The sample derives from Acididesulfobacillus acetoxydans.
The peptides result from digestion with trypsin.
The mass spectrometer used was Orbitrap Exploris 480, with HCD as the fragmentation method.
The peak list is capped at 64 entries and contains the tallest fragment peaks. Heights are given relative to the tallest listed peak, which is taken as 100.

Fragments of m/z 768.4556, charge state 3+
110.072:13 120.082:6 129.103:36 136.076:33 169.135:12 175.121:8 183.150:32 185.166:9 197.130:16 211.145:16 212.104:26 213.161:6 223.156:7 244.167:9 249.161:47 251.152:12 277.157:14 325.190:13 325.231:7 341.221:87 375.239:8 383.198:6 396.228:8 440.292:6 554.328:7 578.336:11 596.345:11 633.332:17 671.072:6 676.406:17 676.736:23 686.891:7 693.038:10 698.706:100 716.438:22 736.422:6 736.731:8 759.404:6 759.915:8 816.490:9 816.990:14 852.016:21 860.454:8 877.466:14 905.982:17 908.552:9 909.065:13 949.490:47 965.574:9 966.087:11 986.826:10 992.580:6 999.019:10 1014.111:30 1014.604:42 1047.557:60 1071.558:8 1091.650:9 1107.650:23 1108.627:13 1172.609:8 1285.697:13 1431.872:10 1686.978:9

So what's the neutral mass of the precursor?
(m/z − 1.00728) × 3 = 2302.345 Da.

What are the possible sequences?
IYPNLASLPVKPDAVSVVVPPK
Probability correct: 99%

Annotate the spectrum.
ion	m/z
y1-H2O	129.103
imm. Y	136.076
y2	244.167
a2	249.161
b2	277.157
int PNL	325.190
y3	341.221
int PDAV	383.198
int PNLA	396.228
y4	440.292
y11²⁺	554.328
int PNLASL	596.345
y20³⁺	676.406
y20³⁺ iso1	676.736
y14²⁺	716.438
b7	759.404
y16²⁺	816.490
y16²⁺ iso1	816.990
y17²⁺	852.016
y18²⁺	908.552
y19²⁺	965.574
y10-H2O	992.580
y20²⁺	1014.111
y20²⁺ iso1	1014.604
y11	1107.650
y14	1431.872